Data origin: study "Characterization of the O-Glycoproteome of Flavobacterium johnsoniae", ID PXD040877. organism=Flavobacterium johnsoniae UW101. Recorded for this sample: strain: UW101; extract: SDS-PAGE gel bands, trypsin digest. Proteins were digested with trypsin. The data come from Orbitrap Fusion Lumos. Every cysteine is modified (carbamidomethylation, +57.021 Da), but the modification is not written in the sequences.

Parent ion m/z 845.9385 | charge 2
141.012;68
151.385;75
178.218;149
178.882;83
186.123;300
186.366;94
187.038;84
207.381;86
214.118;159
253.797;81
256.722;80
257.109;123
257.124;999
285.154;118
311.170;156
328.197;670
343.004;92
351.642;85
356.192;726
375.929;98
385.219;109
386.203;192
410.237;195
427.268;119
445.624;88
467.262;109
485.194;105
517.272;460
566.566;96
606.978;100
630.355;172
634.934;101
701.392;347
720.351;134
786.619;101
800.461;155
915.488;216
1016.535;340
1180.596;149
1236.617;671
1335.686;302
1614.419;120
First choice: AANVVGYTDVALNQQK, 99%
Mods: none; Calculated monoisotopic mass: 1689.8686 Da; Mass error: -3.6 ppm; Cleavages seen: 9 of 15; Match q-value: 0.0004; Protein: SusC-like TonB-dependent receptor (Fjoh_3525, A5FE36); Observed mass: 1689.862 Da; Specificity: one end was not made by the enzyme
Annotation:
141.012;68 <?>
151.385;75 <?>
178.218;149 <?>
178.882;83 <?>
186.123;300 <int(NV-CO)>
186.366;94 <?>
187.038;84 <?>
207.381;86 <?>
214.118;159 <int(NV)>
253.797;81 <?>
256.722;80 <?>
257.109;123 <?>
257.124;999 <b3>
285.154;118 <int(ANV)>
311.170;156 <?>
328.197;670 <a4>
343.004;92 <?>
351.642;85 <?>
356.192;726 <b4>
375.929;98 <?>
385.219;109 <y3-H2O>
386.203;192 <y3-NH3>
410.237;195 <?>
427.268;119 <?>
445.624;88 <?>
467.262;109 <?>
485.194;105 <?>
517.272;460 <y4>
566.566;96 <?>
606.978;100 <?>
630.355;172 <y5>
634.934;101 <?>
701.392;347 <y6>
720.351;134 <?>
786.619;101 <?>
800.461;155 <y7>
915.488;216 <y8>
1016.535;340 <y9>
1180.596;149 <?>
1236.617;671 <y11>
1335.686;302 <y12>
1614.419;120 <?>